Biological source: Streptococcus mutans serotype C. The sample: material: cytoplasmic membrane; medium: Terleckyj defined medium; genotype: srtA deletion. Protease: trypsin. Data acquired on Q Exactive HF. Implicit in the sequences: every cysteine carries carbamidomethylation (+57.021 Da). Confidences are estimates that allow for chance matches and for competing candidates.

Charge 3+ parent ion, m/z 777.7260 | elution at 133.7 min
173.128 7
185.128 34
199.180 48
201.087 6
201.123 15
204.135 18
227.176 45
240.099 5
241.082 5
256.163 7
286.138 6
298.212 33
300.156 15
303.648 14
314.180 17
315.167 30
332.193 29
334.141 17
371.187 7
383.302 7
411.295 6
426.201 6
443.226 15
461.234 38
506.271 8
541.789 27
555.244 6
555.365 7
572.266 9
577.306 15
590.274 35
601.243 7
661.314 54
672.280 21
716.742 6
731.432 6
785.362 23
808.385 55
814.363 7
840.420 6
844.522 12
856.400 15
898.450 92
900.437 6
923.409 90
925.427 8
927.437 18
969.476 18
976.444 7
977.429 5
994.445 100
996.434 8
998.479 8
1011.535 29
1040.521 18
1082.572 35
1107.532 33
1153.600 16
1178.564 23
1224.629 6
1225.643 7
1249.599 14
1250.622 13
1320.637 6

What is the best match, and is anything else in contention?
ILAIEDQDLAAALADFAEEQGK
Estimated probability: 99%
Runners-up: none

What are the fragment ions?
994.45,y9
898.45,b8
923.41,y8
808.39,y7
661.31,y6
199.18,a2
227.18,b2
461.23,y4
590.27,y5
1082.57,b10
185.13,internal-LA
298.21,b3
1107.53,y10
315.17,y3-NH3
1011.54,b9
332.19,y3
1178.56,y11
204.14,y2
334.14,internal-ADF
314.18,y3-H2O
1153.60,b11
443.23,y4-H2O
300.16,internal-DLA
1249.60,y12
572.27,y5-H2O
976.44,y9-H2O
383.30,a4
256.16,internal-LAA
411.30,b4
1320.64,y13
201.09,internal-AE
1224.63,b12
977.43,y9-NH3

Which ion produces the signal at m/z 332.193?
The ion y3 accounts for m/z 332.193: the last 3 residues (QGK), charge 1+.

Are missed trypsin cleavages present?
It has none.

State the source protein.
N5-carboxyaminoimidazole ribonucleotide mutase (purE, A0AAX1K792), residues 135 to 156.

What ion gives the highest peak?
The ion observed at m/z 994.445 is y9. It represents the last 9 residues (ADFAEEQGK), charge 1+.